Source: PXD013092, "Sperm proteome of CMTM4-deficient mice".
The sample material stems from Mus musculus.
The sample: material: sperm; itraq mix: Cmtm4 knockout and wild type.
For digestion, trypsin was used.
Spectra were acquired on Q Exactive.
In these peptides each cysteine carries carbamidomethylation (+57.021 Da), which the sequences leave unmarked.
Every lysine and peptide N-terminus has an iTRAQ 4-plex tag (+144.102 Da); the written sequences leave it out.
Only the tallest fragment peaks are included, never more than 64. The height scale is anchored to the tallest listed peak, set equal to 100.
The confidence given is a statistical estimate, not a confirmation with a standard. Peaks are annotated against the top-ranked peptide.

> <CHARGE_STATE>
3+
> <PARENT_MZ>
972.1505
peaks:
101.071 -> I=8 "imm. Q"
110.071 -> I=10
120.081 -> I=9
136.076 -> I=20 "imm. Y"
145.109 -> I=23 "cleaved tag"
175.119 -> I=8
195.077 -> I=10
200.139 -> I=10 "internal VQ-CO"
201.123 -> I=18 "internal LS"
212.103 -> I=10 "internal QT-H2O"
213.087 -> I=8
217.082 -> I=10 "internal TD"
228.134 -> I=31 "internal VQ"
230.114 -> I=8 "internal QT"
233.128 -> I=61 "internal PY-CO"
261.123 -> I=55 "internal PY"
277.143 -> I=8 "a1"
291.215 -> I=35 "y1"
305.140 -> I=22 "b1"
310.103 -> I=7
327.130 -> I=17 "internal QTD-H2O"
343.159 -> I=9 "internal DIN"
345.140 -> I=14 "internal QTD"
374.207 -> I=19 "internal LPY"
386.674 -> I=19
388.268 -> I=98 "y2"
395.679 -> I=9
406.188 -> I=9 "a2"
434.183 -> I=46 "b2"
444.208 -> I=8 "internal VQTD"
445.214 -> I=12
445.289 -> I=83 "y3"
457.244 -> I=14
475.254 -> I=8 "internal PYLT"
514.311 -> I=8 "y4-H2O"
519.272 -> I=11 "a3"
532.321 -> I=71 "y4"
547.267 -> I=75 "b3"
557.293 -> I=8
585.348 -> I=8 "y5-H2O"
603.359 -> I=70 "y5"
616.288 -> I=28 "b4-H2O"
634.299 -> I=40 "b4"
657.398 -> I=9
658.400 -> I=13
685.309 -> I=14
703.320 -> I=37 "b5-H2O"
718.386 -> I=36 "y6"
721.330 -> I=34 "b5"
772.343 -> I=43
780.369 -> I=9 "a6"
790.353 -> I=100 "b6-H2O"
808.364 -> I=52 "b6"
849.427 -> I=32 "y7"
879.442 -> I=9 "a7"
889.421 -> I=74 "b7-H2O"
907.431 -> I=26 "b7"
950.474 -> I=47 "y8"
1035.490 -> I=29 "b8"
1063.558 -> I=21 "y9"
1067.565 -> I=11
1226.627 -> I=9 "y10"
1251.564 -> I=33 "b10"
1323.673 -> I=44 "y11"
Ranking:
* CELSSSVQTDINLPYLTMDASGPK (confident)
Modified residues: only the fixed ones
Elemental formula: C119[13C]6H204N30[15N]2O43S2
Calculated monoisotopic mass: 2913.4343 Da
Explained intensity: 88%
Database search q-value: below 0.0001
Precursor neutral mass: 2913.430 Da
Order taken from the database: T9-D10, I11-L13